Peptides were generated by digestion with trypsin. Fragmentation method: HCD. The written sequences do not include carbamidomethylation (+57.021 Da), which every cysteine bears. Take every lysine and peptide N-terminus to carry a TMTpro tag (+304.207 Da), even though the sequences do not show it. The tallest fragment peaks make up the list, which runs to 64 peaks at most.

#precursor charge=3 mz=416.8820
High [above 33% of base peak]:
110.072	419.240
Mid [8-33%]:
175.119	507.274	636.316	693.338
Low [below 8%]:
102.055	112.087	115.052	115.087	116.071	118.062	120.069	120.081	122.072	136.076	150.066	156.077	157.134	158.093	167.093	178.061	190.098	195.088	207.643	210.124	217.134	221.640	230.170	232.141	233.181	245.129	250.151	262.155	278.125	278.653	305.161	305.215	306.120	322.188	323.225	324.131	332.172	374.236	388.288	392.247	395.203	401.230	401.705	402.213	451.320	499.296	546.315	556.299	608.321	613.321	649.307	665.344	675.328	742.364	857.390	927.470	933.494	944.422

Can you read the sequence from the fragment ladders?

The uncharged mass of the precursor at m/z 416.8820 (3+) is 1247.624 Da.

y series (read from the C-terminus; start 19.018, water plus a proton):
y1 175.119: +156.101 = R
y2 322.188: +147.069 = F
y3 419.240: +97.052 = P
y4 556.299: +137.059 = H
y5 613.321: +57.022 = G
y6 742.364: +129.043 = E
y7 857.390: +115.026 = D
Last y -> MH+ (whole peptide): 391.24 = S with the terminal +304.21

We read the b series from the N-terminus, starting from a proton (1.007):
b1 392.247: +391.240 = S with the terminal +304.21
b2 507.274: +115.027 = D
b3 636.316: +129.042 = E
b4 693.338: +57.022 = G

The peptide SDEGHPFR is the match, with a theoretical mass of 1247.622 Da.

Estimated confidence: 99%
What each peak is: immonium H at 110.072, y3 at 419.240, y1 at 175.119, b2 at 507.274, b4 at 693.338, b3 at 636.316, y3-NH3 at 402.213, int PF-CO at 217.134, immonium E at 102.055, y2 at 322.188, int GH-CO at 167.093, y2-NH3 at 305.161, tag ion at 305.215, y1-NH3 at 158.093, int GH at 195.088, y5 at 613.321, int PF at 245.129, a3 at 608.321, b1 at 392.247, y6 at 742.364, y3-H2O at 401.230, immonium F at 120.081, y4 at 556.299, y7 at 857.390, y4++ at 278.653, immonium R-NH3 at 112.087, y3++ at 210.124, a4 at 665.344, int EGH-H2O at 306.120, b4-H2O at 675.328, int EGH at 324.131